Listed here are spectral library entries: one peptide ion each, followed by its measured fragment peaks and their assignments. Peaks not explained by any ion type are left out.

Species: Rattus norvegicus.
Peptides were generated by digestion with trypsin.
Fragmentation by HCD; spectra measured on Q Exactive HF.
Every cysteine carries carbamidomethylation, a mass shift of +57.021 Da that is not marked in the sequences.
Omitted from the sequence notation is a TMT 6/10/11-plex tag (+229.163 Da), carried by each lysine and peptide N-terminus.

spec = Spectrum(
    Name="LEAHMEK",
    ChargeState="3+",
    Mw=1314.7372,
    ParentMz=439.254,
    Mz=[104.053, 110.072, 209.103, 230.171, 315.260, 340.701, 343.255, 376.276, 387.213, 422.729, 444.304, 472.298, 487.312, 505.319, 515.343, 543.335, 636.360, 652.397, 680.397],
    height=[9.5, 100.0, 4.3, 24.1, 2.9, 16.9, 3.6, 34.7, 5.2, 2.8, 2.9, 26.6, 6.3, 39.4, 8.4, 52.7, 37.2, 4.7, 10.2],
    ann=["imm(M)", "imm(H)", "int. AH", "tag ion", "a1", "b4++", "b1", "y1", "y4++", "y5++", "a2", "b2", "y2-H2O", "y2", "a3", "b3", "y3", "a4", "b4"]
)
Posterior probability: 0.99